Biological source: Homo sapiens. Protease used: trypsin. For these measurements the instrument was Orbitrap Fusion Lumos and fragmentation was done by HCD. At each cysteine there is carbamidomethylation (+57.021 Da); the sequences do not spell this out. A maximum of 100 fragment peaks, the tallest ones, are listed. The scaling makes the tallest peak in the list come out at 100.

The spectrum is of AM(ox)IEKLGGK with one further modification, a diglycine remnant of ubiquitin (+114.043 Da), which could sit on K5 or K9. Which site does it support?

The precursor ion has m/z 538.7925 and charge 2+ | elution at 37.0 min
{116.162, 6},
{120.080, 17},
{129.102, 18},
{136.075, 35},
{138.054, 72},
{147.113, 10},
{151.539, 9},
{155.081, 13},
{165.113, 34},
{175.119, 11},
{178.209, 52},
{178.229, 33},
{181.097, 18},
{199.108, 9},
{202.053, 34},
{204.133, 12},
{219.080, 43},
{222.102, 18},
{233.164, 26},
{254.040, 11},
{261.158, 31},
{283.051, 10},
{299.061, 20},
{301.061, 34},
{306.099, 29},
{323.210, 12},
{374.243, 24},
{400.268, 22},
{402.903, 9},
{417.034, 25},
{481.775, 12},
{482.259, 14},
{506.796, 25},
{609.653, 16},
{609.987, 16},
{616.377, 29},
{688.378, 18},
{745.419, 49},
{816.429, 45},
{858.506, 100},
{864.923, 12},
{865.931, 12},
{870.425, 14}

The modification sits at K5, so the peptide is AM(ox)IEK(gg)LGGK. A fit to y1 at 147.113, y2 at 204.133 and y4 at 374.243 is obtained with K5 and not with K9.

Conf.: 99%
Ion assignments:
129.102 → y1-18
147.113 → y1
155.081 → b2-64
204.133 → y2
219.080 → b2
261.158 → y3
374.243 → y4
506.796 → precursor-64^2
616.377 → y5
745.419 → y6
816.429 → b6
858.506 → y7